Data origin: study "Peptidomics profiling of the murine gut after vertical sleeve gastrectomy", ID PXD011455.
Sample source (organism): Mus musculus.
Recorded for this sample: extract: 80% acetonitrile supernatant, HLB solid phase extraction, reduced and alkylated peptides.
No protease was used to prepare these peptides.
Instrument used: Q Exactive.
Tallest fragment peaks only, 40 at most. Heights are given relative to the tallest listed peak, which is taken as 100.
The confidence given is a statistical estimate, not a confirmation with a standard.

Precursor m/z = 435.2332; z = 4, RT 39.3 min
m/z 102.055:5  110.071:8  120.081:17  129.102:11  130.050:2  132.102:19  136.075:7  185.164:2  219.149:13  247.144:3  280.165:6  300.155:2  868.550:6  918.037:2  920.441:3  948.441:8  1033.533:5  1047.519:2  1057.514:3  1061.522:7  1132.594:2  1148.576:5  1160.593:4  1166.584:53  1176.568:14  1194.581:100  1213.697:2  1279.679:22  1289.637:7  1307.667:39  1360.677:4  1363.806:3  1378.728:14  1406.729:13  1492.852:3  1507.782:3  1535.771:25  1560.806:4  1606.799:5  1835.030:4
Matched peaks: y1 = 132.102 | b2 = 247.144 | b9 = 1057.514 | b10 = 1194.581 | b11 = 1307.667 | b12 = 1406.729 | b13 = 1535.771 | b14 = 1606.799 | b10-18 = 1176.568 | b11-18 = 1289.637 | a2 = 219.149 | a10 = 1166.584 | a12 = 1378.728 | a13 = 1507.782 | internal VEA = 300.155 | Imm-E = 102.055 | Imm-H = 110.071 | Imm-F = 120.081
Peptide: FVKQHLC[+57.0215]GSHLVEAL
Reliability: high
Other candidates: none
Mods: carbamidomethylation on C7
Molecular formula: C78H124N22O21S
Calculated monoisotopic mass: 1736.9032 Da
Backbone bonds with an ion: 7 of 14
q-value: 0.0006
Taxon: Mus musculus
Measured neutral mass: 1736.904 Da
Residues the ladder does not order: F1-V2, K3-S9